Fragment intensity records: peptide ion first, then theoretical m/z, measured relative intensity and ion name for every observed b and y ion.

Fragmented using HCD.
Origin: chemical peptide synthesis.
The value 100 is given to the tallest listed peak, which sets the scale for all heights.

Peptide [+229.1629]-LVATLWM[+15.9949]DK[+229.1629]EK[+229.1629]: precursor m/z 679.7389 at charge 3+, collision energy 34
343.2543,33.3 b1+
376.2757,22.2 y1+
431.7917,100.0 y3++
442.3227,22.2 b2+
513.3598,11.1 b3+
614.4075,11.1 b4+
727.4915,11.1 b5+
766.9492,11.1 b9++
847.9812,11.1 y10++

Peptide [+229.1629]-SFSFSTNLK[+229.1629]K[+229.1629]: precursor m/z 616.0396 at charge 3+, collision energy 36
317.2022,75.0 b1+
367.2704,25.0 y2++
376.2757,100.0 y1+
423.8125,35.0 y3++
464.2707,37.0 b2+
480.8340,33.0 y4++
531.3578,28.0 y5++
551.3027,42.0 b3+
574.8738,38.0 y6++
648.4080,31.0 y7++
691.9240,50.0 y8++
698.3711,27.0 b4+
733.5336,28.0 y2+
735.9215,38.0 b9++
765.4583,53.0 y9++
785.4031,22.0 b5+
886.4508,14.0 b6+
960.6606,12.0 y4+
1000.4937,25.0 b7+
1061.7083,9.0 y5+
1113.5778,14.0 b8+
1148.7404,14.0 y6+
1295.8087,4.0 y7+
1382.8408,3.0 y8+

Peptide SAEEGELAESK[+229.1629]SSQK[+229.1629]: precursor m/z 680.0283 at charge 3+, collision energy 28
159.0764,15.0 b2+
288.1190,14.0 b3+
376.2757,9.0 y1+
417.1616,8.0 b4+
474.1831,3.0 b5+
504.3343,11.0 y2+
518.3318,13.0 y5++
561.8478,40.0 y6++
591.3663,12.0 y3+
603.2256,10.0 b6+
626.3691,57.0 y7++
661.8876,100.0 y8++
678.3984,27.0 y4+
680.8433,77.0 b11++
716.3098,6.0 b7+
718.4297,58.0 y9++
724.3593,2.0 b12++
782.9510,19.0 y10++
787.3469,5.0 b8+
811.4617,62.0 y11++
875.9830,27.0 y12++
916.3894,1.0 b9+
940.5043,10.0 y13++

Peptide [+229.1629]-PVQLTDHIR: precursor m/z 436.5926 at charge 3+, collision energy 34
175.1190,56.0 y1+
213.1346,16.0 y3++
270.6481,7.0 y4++
288.2030,22.0 y2+
321.1719,8.0 y5++
327.2230,7.0 b1+
425.2619,60.0 y3+
426.2914,100.0 b2+
540.2889,41.0 y4+
554.3500,75.0 b3+
641.3365,54.0 y5+
667.4340,9.0 b4+
754.4206,25.0 y6+
883.5087,6.0 b6+

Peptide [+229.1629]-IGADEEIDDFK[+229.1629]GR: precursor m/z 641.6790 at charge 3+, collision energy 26
175.1190,4.0 y1+
232.1404,1.0 y2+
295.2028,2.0 y3++
343.2543,10.0 b1+
368.7370,88.0 y4++
400.2757,1.0 b2+
426.2505,100.0 y5++
471.3128,2.0 b3+
483.7639,4.0 y6++
540.3060,41.0 y7++
586.3398,29.0 b4+
604.8273,20.0 y8++
669.3486,54.0 y9++
715.3824,12.0 b5+
726.8621,2.0 y10++
762.3806,2.0 y11++
790.8914,21.0 y12++
844.4250,19.0 b6+
846.4482,5.0 b11++
874.9590,8.0 b12++
957.5090,2.0 b7+
966.5206,2.0 y6+
1072.5360,23.0 b8+
1187.5630,18.0 b9+

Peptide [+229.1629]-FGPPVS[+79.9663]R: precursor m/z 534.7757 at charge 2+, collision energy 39
175.1190,52.0 y1+
377.2386,28.0 b1+
434.2601,100.0 b2+
531.3129,14.0 b3+
727.4340,5.0 b5+
894.4324,3.0 b6+

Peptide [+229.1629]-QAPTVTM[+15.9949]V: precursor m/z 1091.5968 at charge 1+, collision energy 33
358.2288,54.0 b1+
366.1693,8.0 y3+
429.2659,100.0 b2+
526.3187,5.0 b3+
627.3663,33.0 b4+
663.3382,13.0 y6+
726.4348,45.0 b5+
734.3753,7.0 y7+
827.4824,26.0 b6+
974.5178,5.0 b7+

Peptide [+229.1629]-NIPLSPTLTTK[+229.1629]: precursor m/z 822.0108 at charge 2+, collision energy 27
344.2131,28.0 b1+
376.2757,8.0 y1+
457.2972,100.0 b2+
477.3234,6.0 y2+
578.3711,7.0 y3+
593.8658,3.0 y9++
650.4079,4.0 y10++
667.4340,9.0 b4+
691.4551,2.0 y4+
754.4661,14.0 b5+
792.5028,1.0 y5+
889.5556,16.0 y6+
976.5876,6.0 y7+
1065.6505,2.0 b8+
1166.6982,1.0 b9+
1186.7245,42.0 y9+
1299.8085,3.0 y10+

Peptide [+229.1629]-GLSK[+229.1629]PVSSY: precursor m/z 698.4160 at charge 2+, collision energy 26
287.1917,8.0 b1+
356.1452,5.0 y3+
400.2757,19.0 b2+
422.7865,59.0 b4++
487.3078,10.0 b3+
520.8470,100.0 b6++
552.2664,24.0 y5+
564.3631,87.0 b7++
607.8791,83.0 b8++
844.5657,27.0 b4+
909.5243,11.0 y6+
996.5563,29.0 y7+
1040.6869,5.0 b6+
1109.6404,9.0 y8+

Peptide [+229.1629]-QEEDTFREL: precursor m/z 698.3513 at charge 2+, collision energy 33
132.1019,3.0 y1+
261.1445,3.0 y2+
358.2288,20.0 b1+
417.2456,4.0 y3+
487.2714,17.0 b2+
564.3140,6.0 y4+
568.2827,51.0 b7++
616.3140,16.0 b3+
632.8040,28.0 b8++
665.3617,93.0 y5+
731.3409,100.0 b4+
780.3887,10.0 y6+
832.3886,25.0 b5+
909.4312,10.0 y7+
979.4570,11.0 b6+
1038.4739,12.0 y8+

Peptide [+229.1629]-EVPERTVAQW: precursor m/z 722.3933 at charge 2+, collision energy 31
205.0972,10.0 y1+
333.1557,8.0 y2+
359.2128,71.0 b1+
404.1928,4.0 y3+
420.7425,16.0 b5++
458.2812,78.0 b2+
471.2663,7.0 b6++
520.8005,15.0 b7++
555.3340,2.0 b3+
556.3191,19.0 b8++
620.3484,90.0 b9++
684.3766,26.0 b4+
760.4100,27.0 y6+
840.4777,3.0 b5+
889.4526,3.0 y7+
941.5254,2.0 b6+
986.5054,100.0 y8+
1040.5938,7.0 b7+
1085.5739,54.0 y9+
1111.6309,13.0 b8+
1239.6895,8.0 b9+